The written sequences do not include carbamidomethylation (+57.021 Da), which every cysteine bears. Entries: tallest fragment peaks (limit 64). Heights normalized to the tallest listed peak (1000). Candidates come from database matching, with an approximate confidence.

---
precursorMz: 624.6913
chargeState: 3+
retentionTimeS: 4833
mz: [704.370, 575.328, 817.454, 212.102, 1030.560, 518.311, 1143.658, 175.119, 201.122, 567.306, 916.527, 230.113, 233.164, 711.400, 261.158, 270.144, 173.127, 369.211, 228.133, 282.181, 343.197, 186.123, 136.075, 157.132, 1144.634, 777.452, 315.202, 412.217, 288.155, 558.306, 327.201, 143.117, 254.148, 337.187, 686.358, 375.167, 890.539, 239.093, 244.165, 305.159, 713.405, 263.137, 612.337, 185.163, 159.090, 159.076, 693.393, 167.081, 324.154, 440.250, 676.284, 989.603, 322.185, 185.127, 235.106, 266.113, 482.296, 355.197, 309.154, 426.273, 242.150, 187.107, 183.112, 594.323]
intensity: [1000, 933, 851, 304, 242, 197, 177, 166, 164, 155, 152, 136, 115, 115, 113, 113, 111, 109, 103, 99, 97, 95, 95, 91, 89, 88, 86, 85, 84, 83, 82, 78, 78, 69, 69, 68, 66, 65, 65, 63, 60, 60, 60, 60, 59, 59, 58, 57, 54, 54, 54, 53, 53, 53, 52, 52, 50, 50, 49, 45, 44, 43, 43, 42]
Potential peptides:
- ASAISVTVLNVIEGPVFR [0.99]
Mods: none; Error: +0.2 ppm; Explained intensity: 73%; Bond coverage: 12 of 17; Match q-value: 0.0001; Protein: Desmoglein-1 (DSG1, Q02413); Neutral mass: 1871.052 Da; Residues whose order the peaks leave open: A1-S2, S5-V8, P15-V16
Fragment ions: y_1 (175.119), y_2 (322.185), y_4 (518.311), y_5 (575.328), y_6 (704.370), y_7 (817.454), y_8 (916.527), y_9 (1030.560), y_10 (1143.658), b_2 (159.076), b_3 (230.113), b_4 (343.197), y_2-NH3 (305.159), y_5-NH3 (558.306), y_6-H2O (686.358), y_13-NH3^2 (713.405), b_3-H2O (212.102), b_5-H2O (412.217), b_7-H2O (612.337), b_8-H2O (711.400), a_4 (315.202), internal AI-CO (157.132), internal IS-CO (173.127), internal IS-H2O (183.112), internal AI (185.127), internal SV (187.107), internal IS (201.122), internal LN (228.133), internal GPV (254.148), internal SVT-H2O (270.144), internal SVT (288.155), internal VLN (327.201), internal VLNV (426.273)

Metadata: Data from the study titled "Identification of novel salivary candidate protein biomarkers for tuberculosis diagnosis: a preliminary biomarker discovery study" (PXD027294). The sample was sourced from Homo sapiens. Salivary proteins methanol/chloroform precipitated, FASP trypsin digestion, C18 desalting; nanoLC C18 (60 min 6-40% acetonitrile gradient) on Q Exactive Orbitrap, top-10 data-dependent acquisition, positive mode. Sample conditions: material: saliva. Proteolytic enzyme: trypsin. Acquisition details: instrument Q Exactive, fragmentation HCD.